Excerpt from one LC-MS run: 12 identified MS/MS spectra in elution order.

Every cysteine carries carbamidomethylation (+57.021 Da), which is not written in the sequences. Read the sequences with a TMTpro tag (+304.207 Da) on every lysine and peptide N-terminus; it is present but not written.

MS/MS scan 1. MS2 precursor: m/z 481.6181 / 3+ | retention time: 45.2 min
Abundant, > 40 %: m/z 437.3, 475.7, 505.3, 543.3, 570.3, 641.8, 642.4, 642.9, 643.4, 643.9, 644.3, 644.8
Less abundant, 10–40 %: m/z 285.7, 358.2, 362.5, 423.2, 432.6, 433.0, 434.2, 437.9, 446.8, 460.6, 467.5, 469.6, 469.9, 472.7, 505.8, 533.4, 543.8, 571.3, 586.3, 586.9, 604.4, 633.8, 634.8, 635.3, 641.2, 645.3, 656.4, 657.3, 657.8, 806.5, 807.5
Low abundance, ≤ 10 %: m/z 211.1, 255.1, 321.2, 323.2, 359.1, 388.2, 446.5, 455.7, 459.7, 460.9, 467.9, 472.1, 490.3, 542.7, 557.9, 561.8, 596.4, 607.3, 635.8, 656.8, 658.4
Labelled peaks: 255.1 y2-NH3; 285.7 y6++; 434.2 b1; 437.3 b5++; 455.7 y9++; 475.7 parent-H2O+++; 505.3 a2 or y10++; 533.4 b2; 557.9 b8++; 570.3 y6; 571.3 y6 isotope; 586.3 b9++ or b3-H2O; 604.4 b3; 634.8 b10++
Sequences that fit: {"EVALRPGSGPR": "99%"}
Mods: only the fixed ones; Protein: Putative secreted protein (KY5_0970c, A0A291Q3A0)

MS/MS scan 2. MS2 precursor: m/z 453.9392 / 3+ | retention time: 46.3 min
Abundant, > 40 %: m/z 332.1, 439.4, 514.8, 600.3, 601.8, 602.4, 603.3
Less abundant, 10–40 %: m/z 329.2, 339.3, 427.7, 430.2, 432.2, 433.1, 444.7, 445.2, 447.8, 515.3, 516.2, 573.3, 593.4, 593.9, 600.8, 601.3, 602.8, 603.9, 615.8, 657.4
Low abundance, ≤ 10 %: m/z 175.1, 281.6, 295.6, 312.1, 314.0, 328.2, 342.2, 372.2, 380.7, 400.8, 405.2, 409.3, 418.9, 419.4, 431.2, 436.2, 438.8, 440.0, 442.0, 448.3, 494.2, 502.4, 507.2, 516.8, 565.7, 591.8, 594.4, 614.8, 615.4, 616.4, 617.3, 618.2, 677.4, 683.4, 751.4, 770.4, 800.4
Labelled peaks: 175.1 y1; 295.6 b2++; 312.1 y3-NH3; 329.2 y3; 409.3 b5++; 430.2 y4; 431.2 y4 isotope; 516.2 b7++; 573.3 b2-NH3; 593.4 b9++; 600.3 y6; 657.4 y7; 770.4 y8
Sequences that fit: {"RELGGITPGR": "99%"}
Mods: only the fixed ones; Protein: long-chain-fatty-acyl-CoA reductase (KY5_8106c, A0A291QNK7)

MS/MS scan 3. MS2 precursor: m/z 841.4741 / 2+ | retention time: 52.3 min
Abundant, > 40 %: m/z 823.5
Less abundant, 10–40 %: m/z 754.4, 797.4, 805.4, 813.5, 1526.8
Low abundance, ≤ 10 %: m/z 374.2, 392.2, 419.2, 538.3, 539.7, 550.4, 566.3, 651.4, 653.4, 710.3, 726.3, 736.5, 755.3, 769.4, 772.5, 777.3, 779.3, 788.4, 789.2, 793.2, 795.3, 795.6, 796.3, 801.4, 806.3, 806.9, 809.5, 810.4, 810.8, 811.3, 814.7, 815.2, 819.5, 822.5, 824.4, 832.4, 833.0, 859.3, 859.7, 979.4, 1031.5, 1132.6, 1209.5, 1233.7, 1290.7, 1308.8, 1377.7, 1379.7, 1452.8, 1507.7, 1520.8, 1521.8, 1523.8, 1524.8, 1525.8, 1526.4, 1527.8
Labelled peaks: 754.4 y8-H2O; 755.3 y8-H2O isotope; 832.4 parent-H2O++; 1132.6 y12
Sequences that fit: {"SGTTGTTSVIVAGAR": "90%"}
Mods: only the fixed ones; Protein: Probable acetyl-CoA acetyltransferase (KY5_5517, A0A291QGG5)

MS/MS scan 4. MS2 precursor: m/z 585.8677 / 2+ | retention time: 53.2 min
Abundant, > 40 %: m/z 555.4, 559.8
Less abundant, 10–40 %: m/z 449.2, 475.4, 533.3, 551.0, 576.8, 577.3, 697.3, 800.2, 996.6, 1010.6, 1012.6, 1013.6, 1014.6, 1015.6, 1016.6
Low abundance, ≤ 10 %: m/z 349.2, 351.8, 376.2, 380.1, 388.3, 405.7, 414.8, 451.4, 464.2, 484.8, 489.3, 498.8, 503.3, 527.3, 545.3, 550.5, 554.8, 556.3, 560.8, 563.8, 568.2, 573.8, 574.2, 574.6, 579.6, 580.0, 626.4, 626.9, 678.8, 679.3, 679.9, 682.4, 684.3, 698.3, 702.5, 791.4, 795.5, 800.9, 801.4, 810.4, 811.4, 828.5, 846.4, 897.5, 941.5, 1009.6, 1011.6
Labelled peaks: 376.2 b1; 449.2 b6++; 489.3 b2; 498.8 b7++; 527.3 y5-H2O; 545.3 y5; 576.8 parent-H2O++; 626.4 b3; 682.4 y6; 795.5 y7; 897.5 b6; 996.6 b7
Sequences that fit: {"ALHTLGVR": "90%"}
Mods: only the fixed ones

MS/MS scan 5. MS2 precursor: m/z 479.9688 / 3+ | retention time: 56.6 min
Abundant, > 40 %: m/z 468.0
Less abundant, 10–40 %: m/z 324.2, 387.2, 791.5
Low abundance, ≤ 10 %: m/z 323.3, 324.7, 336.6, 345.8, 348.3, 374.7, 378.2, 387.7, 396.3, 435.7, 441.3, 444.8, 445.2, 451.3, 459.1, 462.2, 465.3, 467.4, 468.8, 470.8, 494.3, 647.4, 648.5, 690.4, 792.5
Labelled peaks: 324.2 y3++; 374.7 y4++; 387.2 b5-H2O++; 396.3 b5++; 444.8 b6++; 451.3 y1; 647.4 y3; 648.5 y3 isotope; 690.4 b4; 791.5 b5; 792.5 b5 isotope
Sequences that fit: {"ANISTPVK": "90%"}
Mods: only the fixed ones; Protein: Putative lipoprotein oligopeptide binding protein (KY5_1458c, A0A291Q4Q0)

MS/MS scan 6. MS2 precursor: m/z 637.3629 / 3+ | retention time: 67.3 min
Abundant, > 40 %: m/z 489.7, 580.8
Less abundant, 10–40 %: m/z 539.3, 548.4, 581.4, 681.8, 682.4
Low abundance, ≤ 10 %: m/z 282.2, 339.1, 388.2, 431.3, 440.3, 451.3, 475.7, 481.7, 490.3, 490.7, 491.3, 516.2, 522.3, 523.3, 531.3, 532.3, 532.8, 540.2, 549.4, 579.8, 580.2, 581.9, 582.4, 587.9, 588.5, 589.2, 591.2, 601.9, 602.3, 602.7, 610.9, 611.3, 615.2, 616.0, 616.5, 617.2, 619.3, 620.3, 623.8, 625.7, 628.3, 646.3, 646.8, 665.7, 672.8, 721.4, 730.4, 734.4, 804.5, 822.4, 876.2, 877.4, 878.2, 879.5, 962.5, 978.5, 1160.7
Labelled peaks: 451.3 y1; 481.7 b7++; 531.3 y2-NH3; 548.4 y2; 549.4 y2 isotope; 579.8 b9-H2O++; 602.3 y3-NH3; 619.3 y3; 620.3 y3 isotope; 646.3 b10++; 681.8 b11++; 734.4 y4; 962.5 b7
Sequences that fit: {"DATGVDVTLDAPK": "90%"}
Mods: only the fixed ones; Protein: Maltodextrin glucosidase (KY5_1495c, A0A291Q4T6)

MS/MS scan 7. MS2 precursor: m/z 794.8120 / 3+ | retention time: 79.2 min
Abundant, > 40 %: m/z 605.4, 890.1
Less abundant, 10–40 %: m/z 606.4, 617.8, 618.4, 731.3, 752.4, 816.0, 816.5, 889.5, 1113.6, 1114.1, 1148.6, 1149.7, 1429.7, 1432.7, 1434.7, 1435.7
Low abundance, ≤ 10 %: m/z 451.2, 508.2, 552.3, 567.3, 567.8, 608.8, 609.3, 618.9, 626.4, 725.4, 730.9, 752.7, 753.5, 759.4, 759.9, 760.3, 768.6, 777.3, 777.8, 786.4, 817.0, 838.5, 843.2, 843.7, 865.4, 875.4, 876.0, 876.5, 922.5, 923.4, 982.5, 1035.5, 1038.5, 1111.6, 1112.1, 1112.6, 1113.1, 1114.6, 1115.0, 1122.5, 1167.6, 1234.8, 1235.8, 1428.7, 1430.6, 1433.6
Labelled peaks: 451.2 y1; 508.2 y2; 567.3 b5++; 605.4 y3; 606.4 y3 isotope; 618.4 b6++; 731.3 b8++; 752.4 y4; 759.9 b9++; 816.0 b10++; 865.4 y5; 889.5 b11++; 922.5 y6; 923.4 b3; 1148.6 y8; 1149.7 y8 isotope; 1234.8 b6
Sequences that fit: {"DKAPLTPEGLFPGK": "99%"}
Mods: only the fixed ones; Protein: Uncharacterized protein (KY5_4825c, A0A291QEH3)

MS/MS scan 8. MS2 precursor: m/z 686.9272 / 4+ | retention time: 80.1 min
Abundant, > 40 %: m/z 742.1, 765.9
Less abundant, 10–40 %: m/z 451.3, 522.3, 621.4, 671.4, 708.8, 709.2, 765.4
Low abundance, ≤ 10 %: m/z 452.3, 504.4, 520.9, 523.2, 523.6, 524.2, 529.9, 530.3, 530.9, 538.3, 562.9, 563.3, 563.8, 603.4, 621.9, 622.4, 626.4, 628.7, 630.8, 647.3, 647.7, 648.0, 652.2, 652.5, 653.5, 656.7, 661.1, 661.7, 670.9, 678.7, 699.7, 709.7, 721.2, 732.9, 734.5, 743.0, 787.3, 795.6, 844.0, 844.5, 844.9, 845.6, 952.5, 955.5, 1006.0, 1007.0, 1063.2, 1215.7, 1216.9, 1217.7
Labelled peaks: 451.3 y1; 452.3 y1 isotope; 522.3 y2; 523.2 y2 isotope; 621.4 y3; 671.4 b14+++; 709.2 b15+++; 742.1 b16+++; 765.9 b17+++; 844.0 b10++
Sequences that fit: {"AESHKDVLVVPVGALVAK": "90%"}
Mods: only the fixed ones; Protein: Peptidoglycan binding domain 1 (KY5_7458, A0A291QLT2)

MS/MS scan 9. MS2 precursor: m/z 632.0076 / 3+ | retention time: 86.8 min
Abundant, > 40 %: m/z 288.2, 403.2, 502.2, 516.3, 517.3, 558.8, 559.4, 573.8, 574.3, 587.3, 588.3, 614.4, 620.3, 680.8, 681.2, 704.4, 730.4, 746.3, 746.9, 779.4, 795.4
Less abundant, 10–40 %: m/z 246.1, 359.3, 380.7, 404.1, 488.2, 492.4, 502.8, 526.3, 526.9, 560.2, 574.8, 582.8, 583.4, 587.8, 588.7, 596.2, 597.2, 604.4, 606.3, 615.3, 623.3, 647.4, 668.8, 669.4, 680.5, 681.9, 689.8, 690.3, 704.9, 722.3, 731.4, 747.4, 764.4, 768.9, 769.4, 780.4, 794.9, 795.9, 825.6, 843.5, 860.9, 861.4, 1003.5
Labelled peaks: 288.2 y2; 403.2 y3; 404.1 y3 isotope; 516.3 y4; 526.3 b8++; 573.8 b9-H2O++; 582.8 b9++; 690.3 b11++; 730.4 y6; 731.4 y6 isotope; 746.9 b12++; 764.4 b5; 794.9 b13-H2O++; 843.5 y7; 860.9 b14++
Sequences that fit: {"GDSAEEGTLTLLDLR": "90%"}
Mods: only the fixed ones; Protein: Uncharacterized protein (KY5_5699, A0A291QGR9)

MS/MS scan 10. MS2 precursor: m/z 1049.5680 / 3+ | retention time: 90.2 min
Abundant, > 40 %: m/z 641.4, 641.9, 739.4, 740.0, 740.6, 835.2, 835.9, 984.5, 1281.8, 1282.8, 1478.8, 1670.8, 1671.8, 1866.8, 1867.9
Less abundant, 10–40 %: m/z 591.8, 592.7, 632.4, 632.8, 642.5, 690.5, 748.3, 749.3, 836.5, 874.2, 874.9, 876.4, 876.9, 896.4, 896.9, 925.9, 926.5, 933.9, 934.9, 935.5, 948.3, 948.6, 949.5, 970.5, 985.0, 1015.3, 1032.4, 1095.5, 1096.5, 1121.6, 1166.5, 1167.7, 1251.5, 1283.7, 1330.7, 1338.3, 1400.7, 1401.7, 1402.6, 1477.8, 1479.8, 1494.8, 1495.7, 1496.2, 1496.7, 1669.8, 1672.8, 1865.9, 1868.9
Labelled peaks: 591.8 b5++; 641.4 b6++; 739.4 b8++; 748.3 y7; 835.2 y16++; 874.2 b11++; 933.9 y18++; 948.6 y9; 1095.5 y10; 1166.5 y11; 1281.8 b6; 1282.8 b6 isotope; 1400.7 y13; 1477.8 b8; 1669.8 y16; 1865.9 y18
Sequences that fit: {"KGTWTVPVPGDAYAFTVTGPNGFR": "90%"}
Mods: only the fixed ones; Protein: phospholipase C (KY5_5660, A0A291QGJ5)

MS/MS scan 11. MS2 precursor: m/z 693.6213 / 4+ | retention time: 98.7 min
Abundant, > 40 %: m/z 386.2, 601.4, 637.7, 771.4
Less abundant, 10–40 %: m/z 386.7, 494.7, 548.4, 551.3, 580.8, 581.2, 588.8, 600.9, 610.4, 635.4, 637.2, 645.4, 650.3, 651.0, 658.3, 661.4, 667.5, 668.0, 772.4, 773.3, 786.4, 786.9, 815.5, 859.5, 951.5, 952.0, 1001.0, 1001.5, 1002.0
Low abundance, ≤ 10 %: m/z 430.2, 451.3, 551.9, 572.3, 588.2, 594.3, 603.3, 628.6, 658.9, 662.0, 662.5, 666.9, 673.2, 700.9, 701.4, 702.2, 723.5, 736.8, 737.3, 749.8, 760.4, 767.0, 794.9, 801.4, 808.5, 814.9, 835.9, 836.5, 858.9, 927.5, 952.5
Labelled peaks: 386.2 y7++; 551.3 b8++; 600.9 b9++; 603.3 y5; 736.8 y14++; 760.4 b5; 771.4 y7; 772.4 y7 isotope; 786.4 y15++; 814.9 b13++; 835.9 y16++; 859.5 b6; 927.5 y9; 951.5 b16++; 1001.0 b17++
Sequences that fit: {"AEPTGVEIVVTDLSEGVPAEVAER": "90%"}
Mods: only the fixed ones; Protein: Glycine dehydrogenase (decarboxylating) (gcvP, A0A291Q3R1)

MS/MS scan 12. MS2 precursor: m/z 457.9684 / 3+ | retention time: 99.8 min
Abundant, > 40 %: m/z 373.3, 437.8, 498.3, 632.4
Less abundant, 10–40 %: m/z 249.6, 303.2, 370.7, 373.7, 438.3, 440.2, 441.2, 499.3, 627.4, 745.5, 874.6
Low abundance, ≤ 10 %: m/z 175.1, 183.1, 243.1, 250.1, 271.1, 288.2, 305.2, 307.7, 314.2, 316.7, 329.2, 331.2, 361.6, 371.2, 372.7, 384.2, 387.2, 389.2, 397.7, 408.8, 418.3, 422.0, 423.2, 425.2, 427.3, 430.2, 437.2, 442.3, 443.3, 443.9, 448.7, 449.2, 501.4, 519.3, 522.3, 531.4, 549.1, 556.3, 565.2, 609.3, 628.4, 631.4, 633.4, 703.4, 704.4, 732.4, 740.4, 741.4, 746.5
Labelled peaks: 175.1 y1; 249.6 y4++; 288.2 y2; 314.2 y5++; 370.7 y6++; 373.3 b4++; 418.3 b1; 427.3 y7++; 437.8 b5++; 498.3 y4; 499.3 y4 isotope; 519.3 b2; 627.4 y5; 628.4 y5 isotope; 632.4 b3; 633.4 b3 isotope; 740.4 y6; 741.4 y6 isotope; 745.5 b4; 746.5 b4 isotope; 874.6 b5
Sequences that fit: {"ITLLEPLLR": "99%"}
Mods: only the fixed ones; Protein: Ribosomal RNA small subunit methyltransferase G (rsmG, A0ABY3WXF0)

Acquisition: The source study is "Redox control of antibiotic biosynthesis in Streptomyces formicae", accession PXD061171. In terms of species, the sample is from Streptomyces formicae. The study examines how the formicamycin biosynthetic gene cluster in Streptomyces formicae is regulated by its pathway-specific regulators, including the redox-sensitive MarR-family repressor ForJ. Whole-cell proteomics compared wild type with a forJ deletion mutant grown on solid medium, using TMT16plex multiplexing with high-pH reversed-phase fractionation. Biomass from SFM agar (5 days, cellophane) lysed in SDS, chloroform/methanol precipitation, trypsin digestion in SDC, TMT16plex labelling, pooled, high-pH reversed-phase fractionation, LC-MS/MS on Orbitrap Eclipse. Conditions of this sample: material: whole-cell biomass; medium: SFM agar; time: 5 days growth. Digest: trypsin. How were the spectra acquired? On Orbitrap Eclipse, using CID. Fragments were measured at unit resolution, so match them within 0.5 m/z.